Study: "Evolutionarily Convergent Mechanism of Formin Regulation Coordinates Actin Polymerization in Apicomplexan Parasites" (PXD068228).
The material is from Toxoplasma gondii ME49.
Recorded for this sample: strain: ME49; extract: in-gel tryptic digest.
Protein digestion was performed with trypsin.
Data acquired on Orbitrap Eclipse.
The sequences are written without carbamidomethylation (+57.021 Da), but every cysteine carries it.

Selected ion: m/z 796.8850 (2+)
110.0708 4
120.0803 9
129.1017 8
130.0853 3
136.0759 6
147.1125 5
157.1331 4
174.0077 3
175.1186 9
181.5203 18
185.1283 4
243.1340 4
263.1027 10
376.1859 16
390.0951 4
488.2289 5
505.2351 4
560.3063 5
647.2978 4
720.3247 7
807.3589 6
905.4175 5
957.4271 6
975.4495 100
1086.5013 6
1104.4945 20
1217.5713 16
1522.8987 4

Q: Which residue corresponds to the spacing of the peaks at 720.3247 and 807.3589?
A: The interval measures 87.0342 and matches serine (S), residue mass 87.0320.

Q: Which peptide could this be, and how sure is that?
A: FDILEPASGGTASGDR
Chance of being right: 0.99

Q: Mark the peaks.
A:
m/z 175.12: y1
m/z 505.24: y5
m/z 720.32: y8
m/z 807.36: y9
m/z 975.45: y11
m/z 488.23: y11^2
m/z 1104.49: y12
m/z 1217.57: y13
m/z 263.10: b2
m/z 376.19: b3
m/z 957.43: y11-H2O
m/z 243.13: int(LE)
m/z 120.08: F immonium

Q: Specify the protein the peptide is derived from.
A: DNA sliding clamp PCNA (PCNA1, A0A125YTT1), residues 241 to 256.

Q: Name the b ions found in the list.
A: b2 and b3.

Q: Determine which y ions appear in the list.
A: y1, y5, y8, y9, y11, y12 and y13.